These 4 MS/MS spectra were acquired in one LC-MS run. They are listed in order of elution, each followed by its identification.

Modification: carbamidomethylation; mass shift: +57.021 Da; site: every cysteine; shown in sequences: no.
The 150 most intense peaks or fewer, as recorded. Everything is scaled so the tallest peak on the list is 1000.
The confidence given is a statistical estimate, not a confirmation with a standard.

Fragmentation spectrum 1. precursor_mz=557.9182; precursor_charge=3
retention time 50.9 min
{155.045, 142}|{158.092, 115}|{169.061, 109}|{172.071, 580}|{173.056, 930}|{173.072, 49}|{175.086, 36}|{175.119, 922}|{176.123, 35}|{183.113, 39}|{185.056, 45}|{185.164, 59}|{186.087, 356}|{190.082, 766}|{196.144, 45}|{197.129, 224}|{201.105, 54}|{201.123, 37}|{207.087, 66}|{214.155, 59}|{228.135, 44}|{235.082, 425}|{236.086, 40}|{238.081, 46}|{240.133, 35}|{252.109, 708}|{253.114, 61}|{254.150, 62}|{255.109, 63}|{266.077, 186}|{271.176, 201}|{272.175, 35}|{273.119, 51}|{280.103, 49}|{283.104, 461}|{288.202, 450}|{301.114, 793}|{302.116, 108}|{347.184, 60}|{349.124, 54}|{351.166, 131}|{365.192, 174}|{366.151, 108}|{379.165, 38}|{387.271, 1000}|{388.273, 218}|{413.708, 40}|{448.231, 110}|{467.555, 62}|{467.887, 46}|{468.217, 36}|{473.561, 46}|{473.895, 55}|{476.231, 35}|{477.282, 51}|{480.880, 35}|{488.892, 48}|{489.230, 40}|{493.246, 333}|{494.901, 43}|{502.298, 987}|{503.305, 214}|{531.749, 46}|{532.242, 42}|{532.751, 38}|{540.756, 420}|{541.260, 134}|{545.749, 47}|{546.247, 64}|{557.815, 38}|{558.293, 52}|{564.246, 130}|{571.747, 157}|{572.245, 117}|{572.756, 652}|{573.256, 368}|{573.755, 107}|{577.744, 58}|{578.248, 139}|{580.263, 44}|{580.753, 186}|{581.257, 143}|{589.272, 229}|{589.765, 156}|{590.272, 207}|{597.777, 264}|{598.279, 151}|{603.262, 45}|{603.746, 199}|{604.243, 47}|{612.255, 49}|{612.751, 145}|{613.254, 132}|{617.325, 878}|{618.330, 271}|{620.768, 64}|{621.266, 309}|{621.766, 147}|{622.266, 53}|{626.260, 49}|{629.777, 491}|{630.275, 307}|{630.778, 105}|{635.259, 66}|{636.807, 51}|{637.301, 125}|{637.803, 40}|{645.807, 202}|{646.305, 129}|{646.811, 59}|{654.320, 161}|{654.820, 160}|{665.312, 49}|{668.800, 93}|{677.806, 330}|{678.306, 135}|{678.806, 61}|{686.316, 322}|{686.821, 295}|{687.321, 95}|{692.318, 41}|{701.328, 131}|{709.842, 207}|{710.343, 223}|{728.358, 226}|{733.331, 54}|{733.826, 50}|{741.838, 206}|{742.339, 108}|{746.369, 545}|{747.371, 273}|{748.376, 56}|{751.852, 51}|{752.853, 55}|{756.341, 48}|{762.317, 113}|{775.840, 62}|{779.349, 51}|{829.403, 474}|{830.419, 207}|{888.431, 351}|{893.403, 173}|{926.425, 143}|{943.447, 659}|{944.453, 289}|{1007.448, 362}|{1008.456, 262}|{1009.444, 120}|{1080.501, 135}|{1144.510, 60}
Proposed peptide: DGQINHNM[+15.9949]EDDVIR
Confidence: 99%
Ions assigned:
* 175.119 = y1
* 288.202 = y2
* 387.271 = y3
* 502.298 = y4
* 617.325 = y5
* 746.369 = y6
* 893.403 = y7
* 1007.448 = y8
* 1144.510 = y9
* 572.756 = y9 2+
* 629.777 = y10 2+
* 686.316 = y11 2+
* 173.056 = b2
* 301.114 = b3
* 779.349 = b7
* 158.092 = y1-NH3
* 271.176 = y2-NH3
* 728.358 = y6-H2O
* 829.403 = y7-CH4SO
* 943.447 = y8-CH4SO
* 1080.501 = y9-CH4SO
* 540.756 = y9-CH4SO 2+
* 564.246 = y9-NH3 2+
* 597.777 = y10-CH4SO 2+
* 620.768 = y10-H2O 2+
* 621.266 = y10-NH3 2+
* 654.320 = y11-CH4SO 2+
* 677.806 = y11-NH3 2+
* 741.838 = y12-NH3 2+
* 155.045 = b2-H2O
* 283.104 = b3-H2O
* 762.317 = b7-NH3
* 273.119 = a3
* 186.087 = GQ internal
* 228.135 = IN internal
* 252.109 = NH internal
* 365.192 = INH internal
* 366.151 = NHN internal
* 176.123 = y1 isotope
* 253.114 = NH internal isotope
* 302.116 = b3 isotope
* 388.273 = y3 isotope
* 503.305 = y4 isotope
* 541.260 = y9-CH4SO 2+ isotope
* 573.256 = y9 2+ isotope
* 573.755 = y9 2+ 2nd isotope
* 598.279 = y10-CH4SO 2+ isotope
* 618.330 = y5 isotope
* 621.766 = y10-NH3 2+ isotope
* 622.266 = y10-NH3 2+ 2nd isotope
* 630.275 = y10 2+ isotope
* 630.778 = y10 2+ 2nd isotope
* 654.820 = y11-CH4SO 2+ isotope
* 678.306 = y11-NH3 2+ isotope
* 678.806 = y11-NH3 2+ 2nd isotope
* 686.821 = y11 2+ isotope
* 687.321 = y11 2+ 2nd isotope
* 742.339 = y12-NH3 2+ isotope
* 747.371 = y6 isotope
* 748.376 = y6 2nd isotope
* 944.453 = y8-CH4SO isotope
* 1008.456 = y8 isotope

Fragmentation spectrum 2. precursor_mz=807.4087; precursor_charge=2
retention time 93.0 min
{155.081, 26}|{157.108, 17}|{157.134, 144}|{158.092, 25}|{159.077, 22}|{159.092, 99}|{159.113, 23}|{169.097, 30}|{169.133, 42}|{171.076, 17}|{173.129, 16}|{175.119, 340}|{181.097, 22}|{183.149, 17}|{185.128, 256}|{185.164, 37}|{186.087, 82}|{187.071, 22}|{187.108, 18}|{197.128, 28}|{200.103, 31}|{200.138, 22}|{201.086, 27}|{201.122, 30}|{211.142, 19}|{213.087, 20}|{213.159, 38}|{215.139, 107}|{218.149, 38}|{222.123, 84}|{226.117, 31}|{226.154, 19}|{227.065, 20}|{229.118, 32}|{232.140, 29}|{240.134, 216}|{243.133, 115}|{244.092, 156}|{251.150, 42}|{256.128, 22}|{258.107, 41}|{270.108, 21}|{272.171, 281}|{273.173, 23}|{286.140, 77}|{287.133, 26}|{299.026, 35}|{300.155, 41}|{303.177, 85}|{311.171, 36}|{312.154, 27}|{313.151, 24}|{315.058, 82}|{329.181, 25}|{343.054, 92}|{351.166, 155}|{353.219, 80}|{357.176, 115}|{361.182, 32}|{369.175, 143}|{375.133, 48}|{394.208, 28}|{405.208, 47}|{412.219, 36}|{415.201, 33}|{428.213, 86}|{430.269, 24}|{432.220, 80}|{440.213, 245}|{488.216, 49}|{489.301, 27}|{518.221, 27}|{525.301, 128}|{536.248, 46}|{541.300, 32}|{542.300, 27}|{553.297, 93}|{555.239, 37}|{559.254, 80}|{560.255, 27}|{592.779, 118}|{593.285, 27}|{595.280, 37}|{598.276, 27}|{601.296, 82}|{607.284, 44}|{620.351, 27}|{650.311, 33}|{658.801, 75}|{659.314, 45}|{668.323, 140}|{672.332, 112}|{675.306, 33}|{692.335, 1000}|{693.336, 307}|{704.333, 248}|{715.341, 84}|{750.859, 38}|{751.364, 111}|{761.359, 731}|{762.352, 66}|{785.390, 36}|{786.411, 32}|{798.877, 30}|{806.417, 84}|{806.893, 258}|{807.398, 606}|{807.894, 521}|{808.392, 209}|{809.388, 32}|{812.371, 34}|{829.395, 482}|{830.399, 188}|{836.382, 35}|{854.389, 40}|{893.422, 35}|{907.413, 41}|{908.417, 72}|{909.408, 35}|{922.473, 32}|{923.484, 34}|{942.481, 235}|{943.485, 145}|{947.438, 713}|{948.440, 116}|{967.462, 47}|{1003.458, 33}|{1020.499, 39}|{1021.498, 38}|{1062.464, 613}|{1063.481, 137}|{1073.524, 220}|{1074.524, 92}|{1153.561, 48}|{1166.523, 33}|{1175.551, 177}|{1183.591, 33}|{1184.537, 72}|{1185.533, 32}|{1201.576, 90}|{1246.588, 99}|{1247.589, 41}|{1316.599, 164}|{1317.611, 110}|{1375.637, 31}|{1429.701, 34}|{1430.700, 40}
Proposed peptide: IAIDQMLHPYAGER
Confidence: 99%
Ions assigned:
* 175.119 = y1
* 361.182 = y3
* 432.220 = y4
* 595.280 = y5
* 692.335 = y6
* 829.395 = y7
* 415.201 = y7 2+
* 942.481 = y8
* 1073.524 = y9
* 1201.576 = y10
* 601.296 = y10 2+
* 1316.599 = y11
* 658.801 = y11 2+
* 1429.701 = y12
* 715.341 = y12 2+
* 750.859 = y13 2+
* 185.128 = b2
* 541.300 = b5
* 672.332 = b6
* 922.473 = b8
* 157.108 = y1-H2O
* 158.092 = y1-NH3
* 287.133 = y2-NH3
* 675.306 = y6-NH3
* 812.371 = y7-NH3
* 1184.537 = y10-NH3
* 592.779 = y10-NH3 2+
* 157.134 = a2
* 258.107 = AGE internal
* 300.155 = AID internal
* 357.176 = IDQ internal
* 375.133 = DQM internal
* 428.213 = AIDQ internal
* 488.216 = IDQM internal
* 518.221 = PYAGE internal
* 593.285 = y10-NH3 2+ isotope
* 693.336 = y6 isotope
* 830.399 = y7 isotope
* 923.484 = b8 isotope
* 943.485 = y8 isotope
* 1074.524 = y9 isotope
* 1185.533 = y10-NH3 isotope
* 1317.611 = y11 isotope
* 1430.700 = y12 isotope

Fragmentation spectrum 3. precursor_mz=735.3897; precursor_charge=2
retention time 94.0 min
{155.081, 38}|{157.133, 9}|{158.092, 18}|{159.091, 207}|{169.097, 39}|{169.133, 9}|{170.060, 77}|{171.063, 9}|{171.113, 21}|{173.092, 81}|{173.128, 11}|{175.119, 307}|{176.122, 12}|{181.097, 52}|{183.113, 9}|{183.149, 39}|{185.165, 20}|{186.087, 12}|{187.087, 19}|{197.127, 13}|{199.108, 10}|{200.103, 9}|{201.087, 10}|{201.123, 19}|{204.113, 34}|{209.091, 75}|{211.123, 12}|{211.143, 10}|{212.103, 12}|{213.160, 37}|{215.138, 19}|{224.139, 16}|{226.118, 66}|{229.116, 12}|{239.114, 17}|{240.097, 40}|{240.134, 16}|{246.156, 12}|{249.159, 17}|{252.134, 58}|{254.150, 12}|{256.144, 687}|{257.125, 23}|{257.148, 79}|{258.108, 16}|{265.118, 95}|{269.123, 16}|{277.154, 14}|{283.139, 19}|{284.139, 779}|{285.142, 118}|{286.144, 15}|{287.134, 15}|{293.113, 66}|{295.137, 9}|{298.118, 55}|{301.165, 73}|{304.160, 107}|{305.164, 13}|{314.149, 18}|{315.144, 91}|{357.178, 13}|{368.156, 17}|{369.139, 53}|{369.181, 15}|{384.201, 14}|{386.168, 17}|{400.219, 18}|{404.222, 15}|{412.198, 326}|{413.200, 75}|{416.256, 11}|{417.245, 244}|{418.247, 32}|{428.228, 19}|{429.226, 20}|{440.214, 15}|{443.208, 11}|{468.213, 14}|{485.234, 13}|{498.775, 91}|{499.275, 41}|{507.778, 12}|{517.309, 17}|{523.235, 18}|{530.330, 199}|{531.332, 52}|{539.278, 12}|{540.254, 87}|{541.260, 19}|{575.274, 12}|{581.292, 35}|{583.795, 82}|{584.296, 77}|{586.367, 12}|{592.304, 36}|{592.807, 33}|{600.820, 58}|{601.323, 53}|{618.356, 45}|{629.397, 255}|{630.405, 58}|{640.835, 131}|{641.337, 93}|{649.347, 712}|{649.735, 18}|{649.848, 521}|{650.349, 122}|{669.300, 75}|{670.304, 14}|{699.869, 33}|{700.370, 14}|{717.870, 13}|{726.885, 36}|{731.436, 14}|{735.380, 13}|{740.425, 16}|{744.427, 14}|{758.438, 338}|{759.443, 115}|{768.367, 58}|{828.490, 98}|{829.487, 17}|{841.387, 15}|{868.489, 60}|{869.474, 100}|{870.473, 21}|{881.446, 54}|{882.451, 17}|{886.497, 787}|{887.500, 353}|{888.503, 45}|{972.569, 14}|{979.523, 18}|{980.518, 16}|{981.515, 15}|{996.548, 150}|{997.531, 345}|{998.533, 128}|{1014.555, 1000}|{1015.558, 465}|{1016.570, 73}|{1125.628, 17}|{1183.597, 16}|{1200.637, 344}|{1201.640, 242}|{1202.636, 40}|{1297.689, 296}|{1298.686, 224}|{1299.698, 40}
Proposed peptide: ATPWQQEVILER
Confidence: 99%
Ions assigned:
* 175.119 = y1
* 304.160 = y2
* 417.245 = y3
* 530.330 = y4
* 629.397 = y5
* 758.438 = y6
* 886.497 = y7
* 1014.555 = y8
* 507.778 = y8 2+
* 1200.637 = y9
* 600.820 = y9 2+
* 1297.689 = y10
* 649.347 = y10 2+
* 699.869 = y11 2+
* 173.092 = b2
* 841.387 = b7
* 158.092 = y1-NH3
* 287.134 = y2-NH3
* 400.219 = y3-NH3
* 740.425 = y6-H2O
* 868.489 = y7-H2O
* 869.474 = y7-NH3
* 996.548 = y8-H2O
* 997.531 = y8-NH3
* 498.775 = y8-H2O 2+
* 592.304 = y9-NH3 2+
* 640.835 = y10-NH3 2+
* 155.081 = b2-H2O
* 252.134 = b3-H2O
* 171.113 = TP-CO internal
* 181.097 = TP-H2O internal
* 185.165 = VI-CO internal
* 199.108 = TP internal
* 201.123 = EV-CO internal
* 213.160 = VI internal
* 229.116 = EV internal
* 240.097 = QE-H2O internal
* 256.144 = PW-CO internal
* 257.125 = QQ internal
* 258.108 = QE internal
* 284.139 = PW internal
* 315.144 = WQ internal
* 357.178 = QEV internal
* 368.156 = QQE-H2O internal
* 386.168 = QQE internal
* 412.198 = PWQ internal
* 485.234 = QQEV internal
* 540.254 = PWQQ internal
* 669.300 = PWQQE internal
* 768.367 = PWQQEV internal
* 159.091 = W immonium
* 176.122 = y1 isotope
* 257.148 = PW-CO internal isotope
* 285.142 = PW internal isotope
* 286.144 = PW internal 2nd isotope
* 305.164 = y2 isotope
* 413.200 = PWQ internal isotope
* 418.247 = y3 isotope
* 499.275 = y8-H2O 2+ isotope
* 531.332 = y4 isotope
* 541.260 = PWQQ internal isotope
* 592.807 = y9-NH3 2+ isotope
* 601.323 = y9 2+ isotope
* 630.405 = y5 isotope
* 641.337 = y10-NH3 2+ isotope
* 649.848 = y10 2+ isotope
* 650.349 = y10 2+ 2nd isotope
* 670.304 = PWQQE internal isotope
* 700.370 = y11 2+ isotope
* 759.443 = y6 isotope
* 870.473 = y7-NH3 isotope
* 887.500 = y7 isotope
* 888.503 = y7 2nd isotope
* 998.533 = y8-NH3 isotope
* 1015.558 = y8 isotope
* 1201.640 = y9 isotope
* 1202.636 = y9 2nd isotope
* 1298.686 = y10 isotope
* 1299.698 = y10 2nd isotope

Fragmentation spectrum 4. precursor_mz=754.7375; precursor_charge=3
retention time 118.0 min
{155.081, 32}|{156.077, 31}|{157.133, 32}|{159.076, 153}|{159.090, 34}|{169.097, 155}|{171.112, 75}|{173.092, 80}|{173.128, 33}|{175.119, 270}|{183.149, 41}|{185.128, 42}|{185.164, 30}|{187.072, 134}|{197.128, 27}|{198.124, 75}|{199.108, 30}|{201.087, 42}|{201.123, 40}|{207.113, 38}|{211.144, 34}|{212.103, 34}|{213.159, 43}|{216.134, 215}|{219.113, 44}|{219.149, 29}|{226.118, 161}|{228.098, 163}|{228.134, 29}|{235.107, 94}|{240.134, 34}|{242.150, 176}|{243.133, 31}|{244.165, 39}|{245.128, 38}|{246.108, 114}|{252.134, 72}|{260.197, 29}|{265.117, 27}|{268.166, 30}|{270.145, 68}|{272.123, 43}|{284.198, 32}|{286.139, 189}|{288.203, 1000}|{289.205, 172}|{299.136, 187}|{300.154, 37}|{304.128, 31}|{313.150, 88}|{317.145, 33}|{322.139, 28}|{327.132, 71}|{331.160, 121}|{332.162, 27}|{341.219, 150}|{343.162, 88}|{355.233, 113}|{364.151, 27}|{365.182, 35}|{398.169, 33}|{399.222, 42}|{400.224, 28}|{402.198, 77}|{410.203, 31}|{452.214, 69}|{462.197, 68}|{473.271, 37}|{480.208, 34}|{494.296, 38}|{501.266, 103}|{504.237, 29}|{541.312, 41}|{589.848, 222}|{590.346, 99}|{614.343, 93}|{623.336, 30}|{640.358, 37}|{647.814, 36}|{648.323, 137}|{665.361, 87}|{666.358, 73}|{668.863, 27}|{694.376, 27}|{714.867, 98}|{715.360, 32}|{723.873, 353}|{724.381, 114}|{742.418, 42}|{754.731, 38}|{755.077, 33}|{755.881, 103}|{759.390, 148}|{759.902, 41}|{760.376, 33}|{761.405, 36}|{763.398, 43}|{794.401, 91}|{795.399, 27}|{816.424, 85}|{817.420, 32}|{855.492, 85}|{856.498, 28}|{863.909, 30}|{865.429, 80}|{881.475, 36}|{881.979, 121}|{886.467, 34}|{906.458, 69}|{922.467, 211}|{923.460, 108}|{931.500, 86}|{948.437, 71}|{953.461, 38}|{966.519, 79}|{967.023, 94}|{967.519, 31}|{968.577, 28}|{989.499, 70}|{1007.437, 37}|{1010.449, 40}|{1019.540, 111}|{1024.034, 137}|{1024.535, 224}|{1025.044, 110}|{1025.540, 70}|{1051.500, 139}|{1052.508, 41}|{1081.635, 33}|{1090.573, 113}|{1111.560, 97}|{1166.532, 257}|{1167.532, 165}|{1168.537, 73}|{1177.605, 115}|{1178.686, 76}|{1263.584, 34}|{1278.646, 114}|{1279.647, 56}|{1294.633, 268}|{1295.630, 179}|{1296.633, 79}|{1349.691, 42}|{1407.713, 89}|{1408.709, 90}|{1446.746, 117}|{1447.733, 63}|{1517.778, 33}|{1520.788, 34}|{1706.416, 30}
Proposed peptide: SKDAVLQLIKDEGAEYVDIR
Confidence: 99%
Ions assigned:
* 175.119 = y1
* 288.203 = y2
* 665.361 = y5
* 794.401 = y6
* 865.429 = y7
* 922.467 = y8
* 1051.500 = y9
* 1166.532 = y10
* 1294.633 = y11
* 647.814 = y11 2+
* 1407.713 = y12
* 1520.788 = y13
* 881.475 = y15 2+
* 966.519 = y17 2+
* 1024.034 = y18 2+
* 216.134 = b2
* 331.160 = b3
* 402.198 = b4
* 501.266 = b5
* 614.343 = b6
* 742.418 = b7
* 855.492 = b8
* 968.577 = b9
* 648.323 = y5-NH3
* 816.424 = y14-NH3 2+
* 198.124 = b2-H2O
* 199.108 = b2-NH3
* 313.150 = b3-H2O
* 473.271 = a5
* 754.731 = p 3+
* 284.198 = AVL internal
* 286.139 = DAV internal
* 341.219 = VLQ internal
* 355.233 = LQL internal
* 364.151 = AEY internal
* 399.222 = DAVL internal
* 289.205 = y2 isotope
* 332.162 = b3 isotope
* 795.399 = y6 isotope
* 856.498 = b8 isotope
* 967.023 = y17 2+ isotope
* 967.519 = y17 2+ 2nd isotope
* 1024.535 = y18 2+ isotope
* 1025.044 = y18 2+ 2nd isotope
* 1025.540 = y18 2+ 3rd isotope
* 1052.508 = y9 isotope
* 1167.532 = y10 isotope
* 1168.537 = y10 2nd isotope
* 1295.630 = y11 isotope
* 1296.633 = y11 2nd isotope
* 1408.709 = y12 isotope

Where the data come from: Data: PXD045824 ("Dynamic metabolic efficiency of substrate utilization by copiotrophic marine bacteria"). The study's record names Alteromonas macleodii and Ruegeria pomeroyi DSS-3. Two copiotrophic marine bacteria, Ruegeria pomeroyi DSS-3 and Alteromonas macleodii MIT1002, were grown in batch culture on glucose, acetate, or both at equal carbon equivalents. Growth, uptake, respiration and gene and protein expression were followed through the growth cycle to understand determinants of bacterial growth and carbon use efficiency. Proteomes of biological triplicates were measured by label-free LC-MS/MS. Recorded for this sample: strain: DSS-3; material: cells; medium: acetate. Proteins were cut into peptides with trypsin. Analysis was carried out on Orbitrap Fusion.